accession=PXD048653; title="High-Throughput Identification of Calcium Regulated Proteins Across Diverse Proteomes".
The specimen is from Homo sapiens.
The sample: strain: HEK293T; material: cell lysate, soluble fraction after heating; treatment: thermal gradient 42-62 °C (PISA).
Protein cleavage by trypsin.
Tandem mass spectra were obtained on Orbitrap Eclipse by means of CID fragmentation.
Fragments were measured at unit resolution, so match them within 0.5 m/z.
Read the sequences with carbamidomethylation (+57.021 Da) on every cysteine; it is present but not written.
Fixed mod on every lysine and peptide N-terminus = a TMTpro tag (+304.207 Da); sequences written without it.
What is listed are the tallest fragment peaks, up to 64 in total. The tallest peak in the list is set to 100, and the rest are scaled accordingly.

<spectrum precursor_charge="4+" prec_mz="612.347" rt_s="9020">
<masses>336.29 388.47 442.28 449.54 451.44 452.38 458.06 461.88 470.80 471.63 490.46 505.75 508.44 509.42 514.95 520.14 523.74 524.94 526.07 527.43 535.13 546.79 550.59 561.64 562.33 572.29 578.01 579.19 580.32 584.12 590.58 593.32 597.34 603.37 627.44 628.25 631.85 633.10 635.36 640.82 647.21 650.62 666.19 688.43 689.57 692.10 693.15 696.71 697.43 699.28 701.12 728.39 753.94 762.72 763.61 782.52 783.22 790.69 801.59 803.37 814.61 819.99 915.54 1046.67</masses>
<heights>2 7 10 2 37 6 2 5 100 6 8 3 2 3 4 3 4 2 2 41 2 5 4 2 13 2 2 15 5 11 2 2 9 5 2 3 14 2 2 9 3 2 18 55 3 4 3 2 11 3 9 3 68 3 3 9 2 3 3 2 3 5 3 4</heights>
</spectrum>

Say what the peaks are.
451.44 y1 +K; 442.28 y2++ +K; 470.80 y3++ +G; 527.43 y4++ +L; 584.12 y5++ +L; 627.44 y6++ +S; 701.12 y7++ +F; 628.25 b2 +CY; 699.28 b3 +A; 915.54 b5 +DT; 597.34 b7++ +MF; 640.82 b8++ +S; 697.43 b9++ +L; 753.94 b10++ +L; 782.52 b11++ +G; 631.85 b8-H2O++; 688.43 b9-H2O++; 452.38 y1 isotope

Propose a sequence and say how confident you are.
CYADTMFSLLGKK, 99%

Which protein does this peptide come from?
Thiopurine S-methyltransferase (TPMT, P51580), residues 165 to 177.

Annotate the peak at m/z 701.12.
m/z 701.12, ion y7++, the last 7 residues (FSLLGKK), charge 2+.